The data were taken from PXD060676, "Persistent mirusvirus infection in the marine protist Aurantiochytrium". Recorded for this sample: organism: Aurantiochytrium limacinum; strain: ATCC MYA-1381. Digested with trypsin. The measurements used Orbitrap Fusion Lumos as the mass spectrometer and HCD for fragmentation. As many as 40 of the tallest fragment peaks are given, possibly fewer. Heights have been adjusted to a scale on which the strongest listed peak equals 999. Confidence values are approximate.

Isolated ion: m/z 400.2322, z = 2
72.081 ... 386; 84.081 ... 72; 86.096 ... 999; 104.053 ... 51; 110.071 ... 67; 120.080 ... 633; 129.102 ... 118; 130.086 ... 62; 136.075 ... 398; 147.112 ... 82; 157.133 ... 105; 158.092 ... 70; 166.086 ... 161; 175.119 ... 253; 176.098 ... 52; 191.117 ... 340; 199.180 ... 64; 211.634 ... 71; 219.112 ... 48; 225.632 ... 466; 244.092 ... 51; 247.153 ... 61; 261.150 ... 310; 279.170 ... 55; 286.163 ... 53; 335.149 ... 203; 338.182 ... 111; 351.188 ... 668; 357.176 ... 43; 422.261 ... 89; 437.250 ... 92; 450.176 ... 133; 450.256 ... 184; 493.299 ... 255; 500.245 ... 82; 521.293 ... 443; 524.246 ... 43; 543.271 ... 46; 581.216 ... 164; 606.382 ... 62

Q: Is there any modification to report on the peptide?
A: No, there is none to report.

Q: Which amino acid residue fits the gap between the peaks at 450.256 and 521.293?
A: A difference of 71.037 is observed; it matches alanine (A), residue mass 71.037.

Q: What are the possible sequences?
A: RGHVAIF
Reliability: 0.85
Other contenders: none found

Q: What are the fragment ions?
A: 166.09 [y1] | 279.17 [y2] | 351.19 [b3] | 450.26 [b4] | 225.63 [b4^2] | 521.29 [b5] | 261.15 [b5^2] | 422.26 [a4] | 493.30 [a5] | 72.08 [imm(V)] | 86.10 [imm(L/I)] | 110.07 [imm(H)] | 120.08 [imm(F)]

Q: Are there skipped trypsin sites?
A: Missed cleavage count: 1; located after R1.

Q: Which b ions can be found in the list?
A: b3, b4 and b5.

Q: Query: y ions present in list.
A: y1 and y2.

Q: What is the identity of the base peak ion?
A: m/z 86.096, ion imm(L/I), the immonium ion of leucine or isoleucine.